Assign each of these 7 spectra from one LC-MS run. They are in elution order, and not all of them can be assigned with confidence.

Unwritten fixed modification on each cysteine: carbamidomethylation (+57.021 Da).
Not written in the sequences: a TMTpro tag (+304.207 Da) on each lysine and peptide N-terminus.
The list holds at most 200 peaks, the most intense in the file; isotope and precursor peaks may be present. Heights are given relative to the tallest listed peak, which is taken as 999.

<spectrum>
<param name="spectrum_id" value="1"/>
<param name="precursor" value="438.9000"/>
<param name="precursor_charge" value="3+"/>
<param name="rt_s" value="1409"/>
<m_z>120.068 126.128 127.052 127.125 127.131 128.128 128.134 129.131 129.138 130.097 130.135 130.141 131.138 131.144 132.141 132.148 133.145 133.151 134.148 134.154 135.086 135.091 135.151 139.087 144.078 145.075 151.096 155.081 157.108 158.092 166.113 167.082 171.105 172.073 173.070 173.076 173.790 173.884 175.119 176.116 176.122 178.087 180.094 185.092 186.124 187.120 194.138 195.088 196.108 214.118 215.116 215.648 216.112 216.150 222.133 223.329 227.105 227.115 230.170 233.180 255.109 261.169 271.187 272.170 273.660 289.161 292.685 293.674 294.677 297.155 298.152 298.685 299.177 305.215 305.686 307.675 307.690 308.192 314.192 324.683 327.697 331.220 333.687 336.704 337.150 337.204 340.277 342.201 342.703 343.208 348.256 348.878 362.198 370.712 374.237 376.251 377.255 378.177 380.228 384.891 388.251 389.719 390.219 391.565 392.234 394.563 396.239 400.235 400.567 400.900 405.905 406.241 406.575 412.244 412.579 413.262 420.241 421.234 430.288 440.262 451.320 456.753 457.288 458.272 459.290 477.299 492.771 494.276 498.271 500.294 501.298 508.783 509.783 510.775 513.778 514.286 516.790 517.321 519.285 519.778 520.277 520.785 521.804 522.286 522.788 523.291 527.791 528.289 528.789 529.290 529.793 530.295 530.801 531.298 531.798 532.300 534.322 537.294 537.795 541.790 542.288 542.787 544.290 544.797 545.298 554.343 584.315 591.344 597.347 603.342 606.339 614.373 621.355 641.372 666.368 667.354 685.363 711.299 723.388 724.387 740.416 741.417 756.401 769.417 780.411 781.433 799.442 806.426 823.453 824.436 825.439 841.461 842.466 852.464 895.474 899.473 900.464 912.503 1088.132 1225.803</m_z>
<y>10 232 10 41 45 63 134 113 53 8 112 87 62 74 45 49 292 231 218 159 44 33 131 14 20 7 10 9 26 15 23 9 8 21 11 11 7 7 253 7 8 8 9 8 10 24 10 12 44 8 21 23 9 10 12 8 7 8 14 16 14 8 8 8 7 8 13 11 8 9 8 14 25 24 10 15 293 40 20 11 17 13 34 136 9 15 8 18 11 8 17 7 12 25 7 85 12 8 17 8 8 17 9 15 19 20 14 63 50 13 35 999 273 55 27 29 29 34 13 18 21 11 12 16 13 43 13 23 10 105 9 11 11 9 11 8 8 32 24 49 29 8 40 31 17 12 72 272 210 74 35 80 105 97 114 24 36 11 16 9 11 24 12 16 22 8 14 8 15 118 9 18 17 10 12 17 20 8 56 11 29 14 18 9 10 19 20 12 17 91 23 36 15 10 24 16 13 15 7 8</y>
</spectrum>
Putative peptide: ATGS(+79.97)PSVRR, 99%
Calculated mass: 1313.6778 Da
Share of listed intensity explained: 60%
Bond coverage: 8 of 8
Protein: Coiled-coil domain-containing protein 71 (CCDC71, Q8IV32)
Species: Homo sapiens
Order taken from the database: none
Peak labels: 126.128 [tag reporter], 127.125 [tag reporter], 127.131 [tag reporter], 128.128 [tag reporter], 128.134 [tag reporter], 129.131 [tag reporter], 129.138 [tag reporter], 130.135 [tag reporter], 130.141 [tag reporter], 131.138 [tag reporter], 131.144 [tag reporter], 132.141 [tag reporter], 132.148 [tag reporter], 133.145 [tag reporter], 133.151 [tag reporter], 134.148 [tag reporter], 134.154 [tag reporter], 135.151 [tag reporter], 157.108 [y1-H2O+], 158.092 [y1-NH3+], 166.113 [y2++], 167.082 [int PS-H2O], 175.119 [y1+], 176.122 [y1+ 13C], 185.092 [int PS], 215.648 [y3++], 216.150 [y3++ 13C], 298.685 [y5-H2O++], 299.177 [y5-NH3++], 305.215 [tag ion], 307.690 [y5++], 308.192 [y5++ 13C], 314.192 [y2-NH3+], 331.220 [y2+], 342.201 [y6-H3PO4++], 342.703 [y6-H3PO4++ 13C], 343.208 [int SVR], 348.256 [a1+], 370.712 [y7-H3PO4++], 376.251 [b1+], 377.255 [b1+ 13C], 406.241 [p-H3PO4+++], 406.575 [p-H3PO4+++ 13C], 413.262 [y3-NH3+], 421.234 [y8-H3PO4++], 430.288 [y3+], 440.262 [int PSVR], 459.290 [b2-H2O+], 477.299 [b2+], 500.294 [y4-NH3+], 501.298 [y4-NH3+ 13C], 517.321 [y4+], 521.804 [b8-H3PO4++], 534.322 [b3+], 597.347 [y5-NH3+], 603.342 [b4-H3PO4+], 614.373 [y5+], 740.416 [y7-H3PO4+], 741.417 [y7-H3PO4+ 13C], 841.461 [y8-H3PO4+], 842.466 [y8-H3PO4+ 13C]

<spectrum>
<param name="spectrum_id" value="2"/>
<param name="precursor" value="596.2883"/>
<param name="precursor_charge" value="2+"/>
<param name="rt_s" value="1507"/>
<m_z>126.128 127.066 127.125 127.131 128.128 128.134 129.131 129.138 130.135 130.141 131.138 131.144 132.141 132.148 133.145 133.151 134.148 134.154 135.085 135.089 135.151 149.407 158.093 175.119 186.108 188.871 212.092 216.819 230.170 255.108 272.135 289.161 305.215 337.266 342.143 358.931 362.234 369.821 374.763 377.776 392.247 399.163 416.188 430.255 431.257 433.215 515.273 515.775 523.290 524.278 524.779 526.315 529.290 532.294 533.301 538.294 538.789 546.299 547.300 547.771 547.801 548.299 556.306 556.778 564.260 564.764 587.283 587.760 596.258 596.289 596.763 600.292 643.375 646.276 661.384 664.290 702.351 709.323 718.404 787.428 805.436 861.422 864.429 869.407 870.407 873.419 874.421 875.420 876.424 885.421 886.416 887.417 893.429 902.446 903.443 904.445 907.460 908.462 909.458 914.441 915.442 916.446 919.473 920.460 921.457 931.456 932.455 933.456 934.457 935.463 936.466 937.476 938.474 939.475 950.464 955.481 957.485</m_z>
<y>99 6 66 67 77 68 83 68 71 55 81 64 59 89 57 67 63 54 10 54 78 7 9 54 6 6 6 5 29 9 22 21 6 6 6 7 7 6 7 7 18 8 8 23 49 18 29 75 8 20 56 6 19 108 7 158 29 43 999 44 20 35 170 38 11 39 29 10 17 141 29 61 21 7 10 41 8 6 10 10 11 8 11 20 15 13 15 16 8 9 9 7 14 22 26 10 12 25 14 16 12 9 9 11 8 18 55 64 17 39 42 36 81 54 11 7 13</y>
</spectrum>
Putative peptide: SSS(+79.97)LGSNR, 60%; alternatively SS(+79.97)SLGSNR, 35%
Too few site-determining ions to place the modification firmly.
Protein: Zinc finger CCCH domain-containing protein 13 (ZC3H13, Q5T200)
Species: Homo sapiens
Peak labels under the best match: 126.128 [tag reporter], 127.125 [tag reporter], 127.131 [tag reporter], 128.128 [tag reporter], 128.134 [tag reporter], 129.131 [tag reporter], 129.138 [tag reporter], 130.135 [tag reporter], 130.141 [tag reporter], 131.138 [tag reporter], 131.144 [tag reporter], 132.141 [tag reporter], 132.148 [tag reporter], 133.145 [tag reporter], 133.151 [tag reporter], 134.148 [tag reporter], 134.154 [tag reporter], 135.151 [tag reporter], 158.093 [y1-NH3+], 175.119 [y1+], 272.135 [y2-NH3+], 289.161 [y2+], 305.215 [tag ion], 392.247 [b1+], 416.188 [y4-NH3+], 433.215 [y4+], 546.299 [y5+], 547.300 [p-H3PO4++], 547.801 [p-H3PO4++ 13C], 587.283 [p-H2O++], 596.289 [p++], 646.276 [b3+], 661.384 [b4-H3PO4+], 702.351 [y7-H3PO4+], 718.404 [b5-H3PO4+], 805.436 [b6-H3PO4+], 919.473 [b7-H3PO4+]

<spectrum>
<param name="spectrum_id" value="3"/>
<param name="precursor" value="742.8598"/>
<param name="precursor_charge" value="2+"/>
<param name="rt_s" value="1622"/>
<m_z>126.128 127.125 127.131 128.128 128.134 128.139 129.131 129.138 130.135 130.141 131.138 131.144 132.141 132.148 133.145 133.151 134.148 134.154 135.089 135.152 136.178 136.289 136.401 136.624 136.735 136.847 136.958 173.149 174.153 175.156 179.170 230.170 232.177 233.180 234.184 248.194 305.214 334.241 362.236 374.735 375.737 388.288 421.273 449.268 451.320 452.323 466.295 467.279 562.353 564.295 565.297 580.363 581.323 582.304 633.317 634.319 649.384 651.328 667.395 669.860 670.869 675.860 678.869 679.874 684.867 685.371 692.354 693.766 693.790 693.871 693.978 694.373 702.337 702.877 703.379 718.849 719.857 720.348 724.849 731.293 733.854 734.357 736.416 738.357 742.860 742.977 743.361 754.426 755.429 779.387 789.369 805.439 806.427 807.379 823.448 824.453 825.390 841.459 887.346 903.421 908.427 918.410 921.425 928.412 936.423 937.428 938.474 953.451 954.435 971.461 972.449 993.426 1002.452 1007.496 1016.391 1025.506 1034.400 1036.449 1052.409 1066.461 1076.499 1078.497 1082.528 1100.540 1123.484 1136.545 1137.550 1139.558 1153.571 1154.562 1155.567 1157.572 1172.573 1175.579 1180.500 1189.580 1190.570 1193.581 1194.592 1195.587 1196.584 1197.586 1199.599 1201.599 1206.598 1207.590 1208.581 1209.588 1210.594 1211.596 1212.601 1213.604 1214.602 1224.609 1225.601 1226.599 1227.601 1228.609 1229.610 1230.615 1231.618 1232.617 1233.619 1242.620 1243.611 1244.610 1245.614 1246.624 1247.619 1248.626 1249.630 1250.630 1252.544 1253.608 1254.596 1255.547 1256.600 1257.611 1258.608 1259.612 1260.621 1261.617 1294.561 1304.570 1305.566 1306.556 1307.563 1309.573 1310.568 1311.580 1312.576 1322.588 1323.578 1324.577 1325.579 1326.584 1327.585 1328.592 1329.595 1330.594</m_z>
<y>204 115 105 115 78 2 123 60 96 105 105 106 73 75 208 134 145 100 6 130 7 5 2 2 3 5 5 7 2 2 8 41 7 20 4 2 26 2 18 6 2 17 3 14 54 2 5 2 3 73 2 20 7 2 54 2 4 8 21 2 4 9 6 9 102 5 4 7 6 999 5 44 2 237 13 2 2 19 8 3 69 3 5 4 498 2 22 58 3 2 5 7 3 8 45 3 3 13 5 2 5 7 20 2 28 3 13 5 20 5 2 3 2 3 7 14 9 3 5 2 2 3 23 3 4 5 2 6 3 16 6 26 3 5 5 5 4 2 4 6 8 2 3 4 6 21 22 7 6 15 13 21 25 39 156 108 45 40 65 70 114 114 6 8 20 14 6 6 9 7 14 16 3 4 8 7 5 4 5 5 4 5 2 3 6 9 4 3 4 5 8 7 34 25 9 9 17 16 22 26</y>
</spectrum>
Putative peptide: GSDS(+79.97)SSEK, 98%
Calculated mass: 1483.7053 Da
Share of listed intensity explained: 67%
Bond coverage: 7 of 7
Protein: Protein Aster-A (GRAMD1A, Q96CP6)
Species: Homo sapiens
Order taken from the database: none
Peak labels: 126.128 [tag reporter], 127.125 [tag reporter], 127.131 [tag reporter], 128.128 [tag reporter], 128.134 [tag reporter], 128.139 [tag reporter], 129.131 [tag reporter], 129.138 [tag reporter], 130.135 [tag reporter], 130.141 [tag reporter], 131.138 [tag reporter], 131.144 [tag reporter], 132.141 [tag reporter], 132.148 [tag reporter], 133.145 [tag reporter], 133.151 [tag reporter], 134.148 [tag reporter], 134.154 [tag reporter], 135.152 [tag reporter], 305.214 [tag ion], 334.241 [a1+], 362.236 [b1+], 421.273 [a2+], 449.268 [b2+], 451.320 [y1+], 452.323 [y1+ 13C], 562.353 [y2-H2O+], 564.295 [b3+], 565.297 [b3+ 13C], 580.363 [y2+], 633.317 [b4-H3PO4+], 634.319 [b4-H3PO4+ 13C], 649.384 [y3-H2O+], 667.395 [y3+], 693.871 [p-H3PO4++], 694.373 [p-H3PO4++ 13C], 720.348 [b5-H3PO4+], 731.293 [b4+], 733.854 [p-H2O++], 734.357 [p-H2O++ 13C], 736.416 [y4-H2O+], 742.860 [p++], 743.361 [p++ 13C], 754.426 [y4+], 755.429 [y4+ 13C], 807.379 [b6-H3PO4+], 823.448 [y5-H3PO4+], 824.453 [y5-H3PO4+ 13C], 887.346 [b6-H2O+], 903.421 [y5-H2O+], 921.425 [y5+], 936.423 [b7-H3PO4+], 937.428 [b7-H3PO4+ 13C], 938.474 [y6-H3PO4+], 1016.391 [b7-H2O+], 1025.506 [y7-H3PO4+], 1034.400 [b7+], 1036.449 [y6+], 1123.484 [y7+]

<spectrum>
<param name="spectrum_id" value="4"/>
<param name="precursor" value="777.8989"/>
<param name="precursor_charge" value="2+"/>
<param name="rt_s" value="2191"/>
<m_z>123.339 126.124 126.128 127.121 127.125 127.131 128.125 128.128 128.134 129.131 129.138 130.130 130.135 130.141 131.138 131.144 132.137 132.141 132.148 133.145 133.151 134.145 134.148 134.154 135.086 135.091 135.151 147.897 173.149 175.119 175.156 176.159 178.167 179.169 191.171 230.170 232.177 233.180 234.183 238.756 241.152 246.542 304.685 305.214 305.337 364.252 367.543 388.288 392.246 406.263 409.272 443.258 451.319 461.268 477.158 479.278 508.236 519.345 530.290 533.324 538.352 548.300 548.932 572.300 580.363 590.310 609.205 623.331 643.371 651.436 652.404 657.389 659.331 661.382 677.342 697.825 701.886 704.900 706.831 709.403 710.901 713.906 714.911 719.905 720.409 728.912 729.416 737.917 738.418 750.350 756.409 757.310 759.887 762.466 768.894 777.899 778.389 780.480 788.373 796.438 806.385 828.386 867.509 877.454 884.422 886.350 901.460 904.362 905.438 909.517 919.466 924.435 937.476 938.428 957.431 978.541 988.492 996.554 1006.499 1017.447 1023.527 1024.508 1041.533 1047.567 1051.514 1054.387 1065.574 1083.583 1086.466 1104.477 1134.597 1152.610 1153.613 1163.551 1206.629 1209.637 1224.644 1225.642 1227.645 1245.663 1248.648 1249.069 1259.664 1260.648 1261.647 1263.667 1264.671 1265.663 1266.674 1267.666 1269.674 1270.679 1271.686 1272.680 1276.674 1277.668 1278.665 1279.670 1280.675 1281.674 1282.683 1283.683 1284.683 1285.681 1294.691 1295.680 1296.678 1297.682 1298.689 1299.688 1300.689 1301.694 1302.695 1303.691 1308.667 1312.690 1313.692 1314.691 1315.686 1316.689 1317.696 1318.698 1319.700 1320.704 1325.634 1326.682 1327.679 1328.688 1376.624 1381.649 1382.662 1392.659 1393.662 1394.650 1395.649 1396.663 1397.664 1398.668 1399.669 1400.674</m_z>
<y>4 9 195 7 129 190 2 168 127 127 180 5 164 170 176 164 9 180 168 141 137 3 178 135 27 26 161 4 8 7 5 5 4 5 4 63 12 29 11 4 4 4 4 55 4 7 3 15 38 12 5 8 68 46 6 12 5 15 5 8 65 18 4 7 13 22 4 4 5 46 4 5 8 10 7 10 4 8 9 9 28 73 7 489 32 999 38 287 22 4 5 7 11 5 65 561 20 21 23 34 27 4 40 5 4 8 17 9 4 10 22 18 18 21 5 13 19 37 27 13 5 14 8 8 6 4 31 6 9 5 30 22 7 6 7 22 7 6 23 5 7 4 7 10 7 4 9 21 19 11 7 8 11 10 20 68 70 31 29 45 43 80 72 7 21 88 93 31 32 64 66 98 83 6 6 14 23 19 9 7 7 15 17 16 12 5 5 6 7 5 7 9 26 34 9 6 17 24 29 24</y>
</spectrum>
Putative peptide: SS(+79.97)ESELSK, 95%
Calculated mass: 1553.7835 Da
Share of listed intensity explained: 61%
Bond coverage: 7 of 7
Protein: Centrosomal protein of 170 kDa (CEP170, Q5SW79)
Species: Homo sapiens
Order taken from the database: none
Peak labels: 126.124 [tag reporter], 126.128 [tag reporter], 127.121 [tag reporter], 127.125 [tag reporter], 127.131 [tag reporter], 128.125 [tag reporter], 128.128 [tag reporter], 128.134 [tag reporter], 129.131 [tag reporter], 129.138 [tag reporter], 130.130 [tag reporter], 130.135 [tag reporter], 130.141 [tag reporter], 131.138 [tag reporter], 131.144 [tag reporter], 132.137 [tag reporter], 132.141 [tag reporter], 132.148 [tag reporter], 133.145 [tag reporter], 133.151 [tag reporter], 134.145 [tag reporter], 134.148 [tag reporter], 134.154 [tag reporter], 135.151 [tag reporter], 305.214 [tag ion], 364.252 [a1+], 392.246 [b1+], 451.319 [y1+], 461.268 [b2-H3PO4+], 538.352 [y2+], 590.310 [b3-H3PO4+], 651.436 [y3+], 677.342 [b4-H3PO4+], 728.912 [p-H3PO4++], 729.416 [p-H3PO4++ 13C], 757.310 [b4-H2O+], 762.466 [y4-H2O+], 768.894 [p-H2O++], 777.899 [p++], 780.480 [y4+], 806.385 [b5-H3PO4+], 867.509 [y5+], 886.350 [b5-H2O+], 904.362 [b5+], 919.466 [b6-H3PO4+], 978.541 [y6-H2O+], 996.554 [y6+], 1006.499 [b7-H3PO4+], 1017.447 [b6+], 1065.574 [y7-H3PO4+], 1086.466 [b7-H2O+], 1104.477 [b7+], 1163.551 [y7+]

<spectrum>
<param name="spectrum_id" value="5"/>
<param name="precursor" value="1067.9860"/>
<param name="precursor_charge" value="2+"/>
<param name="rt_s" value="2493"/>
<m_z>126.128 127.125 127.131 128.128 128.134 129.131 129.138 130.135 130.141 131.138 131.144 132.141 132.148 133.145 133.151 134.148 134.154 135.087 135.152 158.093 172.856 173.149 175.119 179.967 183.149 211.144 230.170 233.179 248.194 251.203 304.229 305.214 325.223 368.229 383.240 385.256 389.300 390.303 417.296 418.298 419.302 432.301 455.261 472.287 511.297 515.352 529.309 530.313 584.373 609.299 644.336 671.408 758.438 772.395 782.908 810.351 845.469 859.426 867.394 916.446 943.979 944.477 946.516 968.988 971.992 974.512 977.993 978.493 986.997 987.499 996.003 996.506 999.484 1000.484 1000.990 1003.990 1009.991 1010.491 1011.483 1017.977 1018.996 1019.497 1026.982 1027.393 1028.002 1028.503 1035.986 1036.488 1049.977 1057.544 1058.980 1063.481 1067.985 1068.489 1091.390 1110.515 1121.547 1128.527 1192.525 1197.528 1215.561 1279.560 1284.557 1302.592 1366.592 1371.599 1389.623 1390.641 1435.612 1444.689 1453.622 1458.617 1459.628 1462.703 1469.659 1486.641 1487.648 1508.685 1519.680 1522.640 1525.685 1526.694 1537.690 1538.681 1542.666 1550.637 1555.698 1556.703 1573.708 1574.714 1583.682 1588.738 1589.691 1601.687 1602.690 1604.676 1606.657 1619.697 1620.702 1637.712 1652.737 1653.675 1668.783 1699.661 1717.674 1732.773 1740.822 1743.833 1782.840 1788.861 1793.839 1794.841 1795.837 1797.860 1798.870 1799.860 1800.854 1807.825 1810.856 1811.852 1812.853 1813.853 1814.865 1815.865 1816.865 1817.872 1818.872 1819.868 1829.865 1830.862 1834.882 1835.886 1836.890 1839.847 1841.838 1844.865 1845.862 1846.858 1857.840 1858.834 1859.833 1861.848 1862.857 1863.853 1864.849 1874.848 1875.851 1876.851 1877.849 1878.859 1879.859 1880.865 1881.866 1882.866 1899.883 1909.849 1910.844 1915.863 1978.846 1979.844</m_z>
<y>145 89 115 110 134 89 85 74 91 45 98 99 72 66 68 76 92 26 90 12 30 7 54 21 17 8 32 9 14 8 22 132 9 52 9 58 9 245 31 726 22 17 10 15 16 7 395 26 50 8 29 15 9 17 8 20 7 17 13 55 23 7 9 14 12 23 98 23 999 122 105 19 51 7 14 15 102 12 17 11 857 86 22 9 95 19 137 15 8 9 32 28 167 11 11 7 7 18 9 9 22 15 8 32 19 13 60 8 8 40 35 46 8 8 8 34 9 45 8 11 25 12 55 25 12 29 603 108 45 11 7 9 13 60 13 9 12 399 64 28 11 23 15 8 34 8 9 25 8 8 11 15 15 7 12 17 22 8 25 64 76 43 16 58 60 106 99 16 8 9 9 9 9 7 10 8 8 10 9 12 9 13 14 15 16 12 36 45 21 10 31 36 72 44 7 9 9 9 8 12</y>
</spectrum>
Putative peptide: LPS(+79.97)SSSEM(+15.99)GSQDGSPLR, 95%
Calculated mass: 2133.9574 Da
Share of listed intensity explained: 56%
Bond coverage: 15 of 16
Protein: Glutathione hydrolase 7 (GGT7, Q9UJ14)
Species: Homo sapiens
Order taken from the database: P15-L16
Peak labels: 126.128 [tag reporter], 127.125 [tag reporter], 127.131 [tag reporter], 128.128 [tag reporter], 128.134 [tag reporter], 129.131 [tag reporter], 129.138 [tag reporter], 130.135 [tag reporter], 130.141 [tag reporter], 131.138 [tag reporter], 131.144 [tag reporter], 132.141 [tag reporter], 132.148 [tag reporter], 133.145 [tag reporter], 133.151 [tag reporter], 134.148 [tag reporter], 134.154 [tag reporter], 135.152 [tag reporter], 158.093 [y1-NH3+], 175.119 [y1+], 183.149 [int PL-CO], 211.144 [int PL], 305.214 [tag ion], 368.229 [y3-NH3+], 385.256 [y3+], 390.303 [a1+], 418.298 [b1+], 419.302 [b1+ 13C], 455.261 [y4-NH3+], 472.287 [y4+], 511.297 [y5-H2O+], 515.352 [b2+], 529.309 [y5+], 530.313 [y5+ 13C], 584.373 [b3-H3PO4+], 644.336 [y6+], 671.408 [b4-H3PO4+], 758.438 [b5-H3PO4+], 772.395 [y7+], 810.351 [y16-H3PO4++], 845.469 [b6-H3PO4+], 859.426 [y8+], 916.446 [y9+], 974.512 [b7-H3PO4+], 999.484 [y10-CH4SO+], 1000.484 [y10-CH4SO+ 13C], 1018.996 [p-H3PO4++], 1019.497 [p-H3PO4++ 13C], 1035.986 [p-CH4SO++], 1036.488 [p-CH4SO++ 13C], 1058.980 [p-H2O++], 1063.481 [y10+], 1067.985 [p++], 1068.489 [p++ 13C], 1121.547 [b8-H3PO4+], 1128.527 [y11-CH4SO+], 1192.525 [y11+], 1215.561 [y12-CH4SO+], 1279.560 [y12+], 1302.592 [y13-CH4SO+], 1366.592 [y13+], 1389.623 [y14-CH4SO+], 1435.612 [y14-H2O+], 1453.622 [y14+], 1508.685 [b12-H3PO4+], 1522.640 [y15-H3PO4+], 1542.666 [b12-CH4SO+], 1606.657 [b12+], 1619.697 [y16-H3PO4+], 1620.702 [y16-H3PO4+ 13C], 1652.737 [b14-H3PO4+], 1653.675 [y16-CH4SO+], 1699.661 [y16-H2O+], 1717.674 [y16+]

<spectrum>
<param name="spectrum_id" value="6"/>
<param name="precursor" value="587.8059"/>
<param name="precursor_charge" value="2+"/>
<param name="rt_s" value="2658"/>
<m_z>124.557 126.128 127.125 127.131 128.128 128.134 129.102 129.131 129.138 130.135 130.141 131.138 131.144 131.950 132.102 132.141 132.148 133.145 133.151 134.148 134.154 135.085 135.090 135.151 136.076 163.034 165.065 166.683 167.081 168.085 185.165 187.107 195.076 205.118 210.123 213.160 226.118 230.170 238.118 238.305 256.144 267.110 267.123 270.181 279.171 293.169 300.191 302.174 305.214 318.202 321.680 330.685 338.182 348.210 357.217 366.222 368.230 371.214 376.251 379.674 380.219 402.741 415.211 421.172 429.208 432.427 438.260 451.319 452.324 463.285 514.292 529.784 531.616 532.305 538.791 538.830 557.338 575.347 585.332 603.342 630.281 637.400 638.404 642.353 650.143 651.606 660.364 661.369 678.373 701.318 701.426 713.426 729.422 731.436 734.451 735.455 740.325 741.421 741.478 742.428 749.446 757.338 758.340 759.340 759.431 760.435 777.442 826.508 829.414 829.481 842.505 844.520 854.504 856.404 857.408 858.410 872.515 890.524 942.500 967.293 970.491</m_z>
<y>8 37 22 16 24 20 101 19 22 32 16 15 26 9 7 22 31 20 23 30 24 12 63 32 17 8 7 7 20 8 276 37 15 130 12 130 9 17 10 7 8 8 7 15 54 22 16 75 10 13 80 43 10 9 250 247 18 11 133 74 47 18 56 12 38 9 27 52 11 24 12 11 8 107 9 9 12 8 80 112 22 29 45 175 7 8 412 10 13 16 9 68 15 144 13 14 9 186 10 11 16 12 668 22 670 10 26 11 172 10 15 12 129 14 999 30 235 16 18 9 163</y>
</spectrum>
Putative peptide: ASS(+79.97)AGVLVS, 95%
Calculated mass: 1173.5967 Da
Share of listed intensity explained: 65%
Bond coverage: 7 of 8
Protein: Prefoldin subunit 2 (PFDN2, Q9UHV9)
Species: Homo sapiens
Order taken from the database: V8-S9
Peak labels: 126.128 [tag reporter], 127.125 [tag reporter], 127.131 [tag reporter], 128.128 [tag reporter], 128.134 [tag reporter], 129.131 [tag reporter], 129.138 [tag reporter], 130.135 [tag reporter], 130.141 [tag reporter], 131.138 [tag reporter], 131.144 [tag reporter], 132.141 [tag reporter], 132.148 [tag reporter], 133.145 [tag reporter], 133.151 [tag reporter], 134.148 [tag reporter], 134.154 [tag reporter], 135.151 [tag reporter], 185.165 [int VL-CO], 187.107 [y2-H2O+], 205.118 [y2+], 213.160 [int VL], 270.181 [int GVL], 300.191 [y3-H2O+], 305.214 [tag ion], 318.202 [y3+], 376.251 [b1+], 463.285 [b2+], 532.305 [b3-H3PO4+], 603.342 [b4-H3PO4+], 630.281 [b3+], 660.364 [b5-H3PO4+], 661.369 [b5-H3PO4+ 13C], 701.318 [b4+], 740.325 [b5-H2O+], 758.340 [b5+], 759.340 [b5+ 13C], 759.431 [b6-H3PO4+], 760.435 [b6-H3PO4+ 13C], 829.414 [a6+], 857.408 [b6+], 858.410 [b6+ 13C], 872.515 [b7-H3PO4+], 942.500 [a7+], 970.491 [b7+]

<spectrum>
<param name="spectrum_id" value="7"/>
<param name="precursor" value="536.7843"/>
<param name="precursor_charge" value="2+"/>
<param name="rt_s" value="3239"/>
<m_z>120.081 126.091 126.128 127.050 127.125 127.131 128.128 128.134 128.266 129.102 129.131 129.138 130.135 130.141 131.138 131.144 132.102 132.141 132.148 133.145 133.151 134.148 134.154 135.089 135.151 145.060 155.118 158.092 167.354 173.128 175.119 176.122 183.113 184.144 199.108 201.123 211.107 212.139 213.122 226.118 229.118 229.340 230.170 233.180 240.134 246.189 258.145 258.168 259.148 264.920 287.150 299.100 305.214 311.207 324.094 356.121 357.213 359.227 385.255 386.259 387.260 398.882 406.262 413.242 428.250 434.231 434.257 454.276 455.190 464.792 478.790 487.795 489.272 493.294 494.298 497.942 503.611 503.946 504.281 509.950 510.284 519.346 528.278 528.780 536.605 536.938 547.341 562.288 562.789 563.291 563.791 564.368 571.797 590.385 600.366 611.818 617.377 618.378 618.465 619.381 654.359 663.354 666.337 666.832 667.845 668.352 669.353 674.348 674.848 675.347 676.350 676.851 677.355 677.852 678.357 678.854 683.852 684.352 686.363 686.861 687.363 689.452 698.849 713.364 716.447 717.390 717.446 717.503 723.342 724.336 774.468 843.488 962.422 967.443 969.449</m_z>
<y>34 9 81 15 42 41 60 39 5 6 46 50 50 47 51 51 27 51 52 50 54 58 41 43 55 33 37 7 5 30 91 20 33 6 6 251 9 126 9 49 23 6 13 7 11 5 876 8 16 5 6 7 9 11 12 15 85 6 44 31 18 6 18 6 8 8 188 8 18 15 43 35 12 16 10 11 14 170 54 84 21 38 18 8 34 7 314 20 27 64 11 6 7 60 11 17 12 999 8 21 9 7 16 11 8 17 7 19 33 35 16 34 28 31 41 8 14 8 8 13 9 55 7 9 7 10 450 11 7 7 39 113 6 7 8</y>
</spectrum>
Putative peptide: ELAVGS(+79.97)L, 99%
Calculated mass: 1071.5538 Da
Share of listed intensity explained: 70%
Bond coverage: 5 of 6
Protein: Nuclear pore complex protein Nup98-Nup96 (NUP98, P52948)
Species: Homo sapiens
Order taken from the database: S6-L7
Peak labels: 126.128 [tag reporter], 127.125 [tag reporter], 127.131 [tag reporter], 128.128 [tag reporter], 128.134 [tag reporter], 129.131 [tag reporter], 129.138 [tag reporter], 130.135 [tag reporter], 130.141 [tag reporter], 131.138 [tag reporter], 131.144 [tag reporter], 132.141 [tag reporter], 132.148 [tag reporter], 133.145 [tag reporter], 133.151 [tag reporter], 134.148 [tag reporter], 134.154 [tag reporter], 135.151 [tag reporter], 201.123 [y2-H3PO4+], 258.145 [y3-H3PO4+], 259.148 [y3-H3PO4+ 13C], 299.100 [y2+], 305.214 [tag ion], 324.094 [int VGS(+79.97)], 356.121 [y3+], 357.213 [y4-H3PO4+], 406.262 [a1+], 428.250 [y5-H3PO4+], 434.257 [b1+], 455.190 [y4+], 487.795 [p-H3PO4++], 519.346 [a2+], 547.341 [b2+], 590.385 [a3+], 600.366 [b3-H2O+], 618.378 [b3+], 619.381 [b3+ 13C], 689.452 [a4+], 717.446 [b4+], 774.468 [b5+], 843.488 [b6-H3PO4+]

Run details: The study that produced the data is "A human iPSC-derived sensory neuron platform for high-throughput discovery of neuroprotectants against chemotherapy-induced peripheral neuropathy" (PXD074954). The origin of the sample is Homo sapiens. Peptides were generated by digestion with trypsin. The peptide ions were fragmented by HCD; the mass spectrometer was Orbitrap Ascend.